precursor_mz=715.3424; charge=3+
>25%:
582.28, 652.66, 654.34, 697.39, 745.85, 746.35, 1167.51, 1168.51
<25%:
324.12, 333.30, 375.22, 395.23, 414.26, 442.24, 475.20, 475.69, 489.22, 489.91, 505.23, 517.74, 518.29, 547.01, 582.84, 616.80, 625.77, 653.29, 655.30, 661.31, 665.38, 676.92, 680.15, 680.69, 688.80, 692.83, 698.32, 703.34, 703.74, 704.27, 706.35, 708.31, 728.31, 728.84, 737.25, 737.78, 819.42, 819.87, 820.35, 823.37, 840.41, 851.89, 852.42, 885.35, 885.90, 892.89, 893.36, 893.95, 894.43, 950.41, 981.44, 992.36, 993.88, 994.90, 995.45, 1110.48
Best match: (tmtpro)-HPDWHGESADAFDVTR
Estimated confidence: 99%
Calculated mass: 2143.0044 Da
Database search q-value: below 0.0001
Species: Streptomyces formicae
Precursor neutral mass: 2143.005 Da
Order not fixed by the main ion series: P2-D3, A11-D13, V14-R16
Peak identities:
- y3+, 375.22
- a1+, 414.26
- b1+, 442.24
- b5++, 489.22
- b6++, 517.74
- b7++, 582.28
- b8-H2O++, 616.80
- b8++, 625.77
- y12++, 652.66
- b3+, 654.34
- b3+ iso1, 655.30
- b9++, 661.31
- y6+, 708.31
- y13++, 745.85
- y7+, 823.37
- b4+, 840.41
- y15++, 851.89
- b13++, 885.35
- y9+, 981.44
- y10+, 1110.48
- y11+, 1167.51
- y11+ iso1, 1168.51

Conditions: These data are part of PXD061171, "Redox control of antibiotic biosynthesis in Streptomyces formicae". Derived from Streptomyces formicae. Sample conditions: material: whole-cell biomass; medium: SFM agar; time: 5 days growth. Digestion protease: trypsin. MS/MS on Orbitrap Eclipse, fragmentation by CID. Expect fragment mass errors of up to 0.5 m/z.